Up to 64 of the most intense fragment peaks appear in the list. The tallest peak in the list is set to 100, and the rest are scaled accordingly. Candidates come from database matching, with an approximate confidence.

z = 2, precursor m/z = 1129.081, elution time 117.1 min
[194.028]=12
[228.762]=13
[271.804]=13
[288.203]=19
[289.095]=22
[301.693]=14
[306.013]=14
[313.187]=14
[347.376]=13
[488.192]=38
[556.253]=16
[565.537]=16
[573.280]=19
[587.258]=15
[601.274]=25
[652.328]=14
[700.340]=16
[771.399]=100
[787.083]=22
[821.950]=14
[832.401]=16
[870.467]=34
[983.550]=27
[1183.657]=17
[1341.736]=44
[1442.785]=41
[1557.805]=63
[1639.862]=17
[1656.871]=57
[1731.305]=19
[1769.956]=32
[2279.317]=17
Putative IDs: {"AGC[Carbamidomethyl]QAIVDTGTSLIVGPAEEIR": 0.99}
Formula: C95H161N27O34S | Calculated monoisotopic mass: 2256.1420 Da | Cleavages seen: 11 of 21 | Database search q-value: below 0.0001 | Protein match: Peptidase A1 domain-containing protein (napsa, A0A8C4DUY8)
Fragment annotation:
ion	m/z
y2	288.203
b3	289.095
internal QAI	313.187
b5	488.192
a6	573.280
b6	601.274
b7	700.340
y7	771.399
y8	870.467
y9	983.550
y11	1183.657
y13	1341.736
y14	1442.785
y15	1557.805
y16-NH3	1639.862
y16	1656.871
y17	1769.956

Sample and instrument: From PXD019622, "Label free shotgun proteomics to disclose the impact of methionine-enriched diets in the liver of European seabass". The analysed material came from Dicentrarchus labrax. Experimental condition: material: liver; time: 85 days of feeding. Protein digestion was performed with trypsin. Instrument: Q Exactive.